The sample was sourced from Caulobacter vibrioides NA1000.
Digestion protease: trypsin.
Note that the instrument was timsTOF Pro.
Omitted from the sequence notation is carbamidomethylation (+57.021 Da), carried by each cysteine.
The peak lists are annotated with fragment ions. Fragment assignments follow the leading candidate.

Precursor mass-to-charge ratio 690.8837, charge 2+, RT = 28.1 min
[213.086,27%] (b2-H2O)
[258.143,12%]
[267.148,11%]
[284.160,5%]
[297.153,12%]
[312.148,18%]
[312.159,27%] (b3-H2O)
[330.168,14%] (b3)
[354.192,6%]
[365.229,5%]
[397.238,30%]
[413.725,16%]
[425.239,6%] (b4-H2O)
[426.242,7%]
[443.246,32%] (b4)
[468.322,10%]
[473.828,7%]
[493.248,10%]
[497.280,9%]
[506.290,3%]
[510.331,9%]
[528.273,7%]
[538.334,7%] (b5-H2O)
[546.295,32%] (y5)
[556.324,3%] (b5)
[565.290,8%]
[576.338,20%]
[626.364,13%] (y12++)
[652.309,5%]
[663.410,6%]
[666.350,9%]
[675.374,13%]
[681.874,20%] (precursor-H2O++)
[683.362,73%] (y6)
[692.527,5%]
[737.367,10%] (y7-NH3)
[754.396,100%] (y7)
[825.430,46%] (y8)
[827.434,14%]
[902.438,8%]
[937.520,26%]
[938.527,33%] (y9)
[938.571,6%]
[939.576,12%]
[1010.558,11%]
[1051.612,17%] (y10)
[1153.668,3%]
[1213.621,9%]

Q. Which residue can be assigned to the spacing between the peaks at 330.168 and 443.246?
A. Gap: 113.078 | Match: leucine or isoleucine (L/I) | Residue mass: 113.084

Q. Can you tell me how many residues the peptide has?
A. Its length is 13 residues.

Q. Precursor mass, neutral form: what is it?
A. 1379.753 Da, calculated as (m/z − 1.00728) × 2.

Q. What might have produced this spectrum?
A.
1) ETVLIAAHGNSLR: 0.99

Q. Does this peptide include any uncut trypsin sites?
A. The peptide contains none.

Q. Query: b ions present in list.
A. b3, b4 and b5.

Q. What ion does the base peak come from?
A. m/z 754.396 is assigned as y7, that is, the last 7 residues (AHGNSLR), charge 1+.

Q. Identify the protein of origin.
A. 2,3-bisphosphoglycerate-dependent phosphoglycerate mutase (gpmA, B8GYN6), residues 172 to 184.